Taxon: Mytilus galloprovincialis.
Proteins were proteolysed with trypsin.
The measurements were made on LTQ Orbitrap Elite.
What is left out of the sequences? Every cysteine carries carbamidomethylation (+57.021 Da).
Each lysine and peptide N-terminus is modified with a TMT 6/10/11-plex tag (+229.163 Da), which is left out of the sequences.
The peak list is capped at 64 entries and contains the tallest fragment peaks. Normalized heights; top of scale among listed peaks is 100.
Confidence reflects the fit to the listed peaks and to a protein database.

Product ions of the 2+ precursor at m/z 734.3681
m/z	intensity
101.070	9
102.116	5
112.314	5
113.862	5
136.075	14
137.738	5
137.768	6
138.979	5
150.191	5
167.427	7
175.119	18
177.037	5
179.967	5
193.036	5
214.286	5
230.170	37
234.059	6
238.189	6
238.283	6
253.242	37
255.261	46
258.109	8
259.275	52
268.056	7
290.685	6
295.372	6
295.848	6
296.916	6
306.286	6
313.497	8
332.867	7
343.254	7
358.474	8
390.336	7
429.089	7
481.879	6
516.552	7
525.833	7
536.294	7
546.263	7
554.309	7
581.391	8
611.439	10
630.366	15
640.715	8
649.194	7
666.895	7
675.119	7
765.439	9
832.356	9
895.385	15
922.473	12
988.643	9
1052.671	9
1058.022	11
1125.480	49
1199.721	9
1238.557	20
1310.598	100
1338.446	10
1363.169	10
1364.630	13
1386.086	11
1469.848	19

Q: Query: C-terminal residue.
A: R (arginine).

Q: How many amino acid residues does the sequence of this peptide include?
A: 10 residues long.

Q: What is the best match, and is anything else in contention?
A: ITEGYEQQDR
Probability: 95%

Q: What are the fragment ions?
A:
ion	m/z
y1+	175.119
y4+	546.263
y7+	895.385
y9+	1125.480
b1+	343.254
b4+	630.366
b6+	922.473
immonium Q	101.070
immonium Y	136.075
whole tag	230.170

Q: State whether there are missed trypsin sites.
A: There are none.

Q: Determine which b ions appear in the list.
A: b1, b4 and b6.

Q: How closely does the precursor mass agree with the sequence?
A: Taking 734.3675 as the calculated m/z, the error equals +0.8 ppm.

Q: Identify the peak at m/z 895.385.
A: The peak at m/z 895.385 is assigned to y7+, which represents the last 7 residues (GYEQQDR), charge 1+.